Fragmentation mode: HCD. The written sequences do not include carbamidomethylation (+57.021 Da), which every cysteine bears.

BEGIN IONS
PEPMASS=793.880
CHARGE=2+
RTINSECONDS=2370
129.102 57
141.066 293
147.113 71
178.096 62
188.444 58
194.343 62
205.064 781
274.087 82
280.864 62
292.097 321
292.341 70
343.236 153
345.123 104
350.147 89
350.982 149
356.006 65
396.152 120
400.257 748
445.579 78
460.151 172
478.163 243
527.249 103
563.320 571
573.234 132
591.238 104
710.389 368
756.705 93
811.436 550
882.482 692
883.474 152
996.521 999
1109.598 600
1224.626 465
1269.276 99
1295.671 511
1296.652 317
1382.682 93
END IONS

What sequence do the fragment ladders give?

The precursor is at m/z 793.880, its charge is 2+, and its neutral mass is 1585.745 Da.

We read the y series from the C-terminus, starting from water plus a proton (19.018):
y1 147.113: +128.095 = K
y3 343.236: +196.123 = a gap that fits P + V (order open)
y4 400.257: +57.021 = G
y5 563.320: +163.063 = Y
y6 710.389: +147.069 = F
y7 811.436: +101.047 = T
y8 882.482: +71.046 = A
y9 996.521: +114.039 = N
y10 1109.598: +113.077 = L/I
y11 1224.626: +115.028 = D
y12 1295.671: +71.045 = A
Mass difference, last y ion to MH+: 291.08 = a gap that fits C(+57.02) + M (order open)

The b series goes from the N-terminus, and its starting value is a proton (1.007):
b2 205.064: +204.057 = a gap that fits G + M(+15.99) (order open)
b3 292.097: +87.033 = S
b 478.163: +186.066 = a gap that fits W, or A + D, or E + G (order open)
b 591.238: +113.075 = L/I

Combined: (204.057 Da)SADLNATFYG(196.123 Da)K. These steps give only the mass of each gap. Leu and Ile weigh the same, so both are written L.

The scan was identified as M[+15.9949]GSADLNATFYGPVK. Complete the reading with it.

- M[+15.9949]G: calculated 204.057, observed 204.057
- PV: calculated 196.121, observed 196.123
Its calculated mass is 1585.745 Da, and the precursor gives 1585.745.

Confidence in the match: almost certain
Peak labels:
- y1-H2O, 129.10
- b2-CH4SO, 141.07
- y1, 147.11
- b2, 205.06
- b3-H2O, 274.09
- b3, 292.10
- y3, 343.24
- b4-H2O, 345.12
- y4, 400.26
- b5-H2O, 460.15
- b5, 478.16
- b6-CH4SO, 527.25
- y5, 563.32
- b6-H2O, 573.23
- b6, 591.24
- y6, 710.39
- y7, 811.44
- y8, 882.48
- y9, 996.52
- y10, 1109.60
- y11, 1224.63
- y12, 1295.67
- y13, 1382.68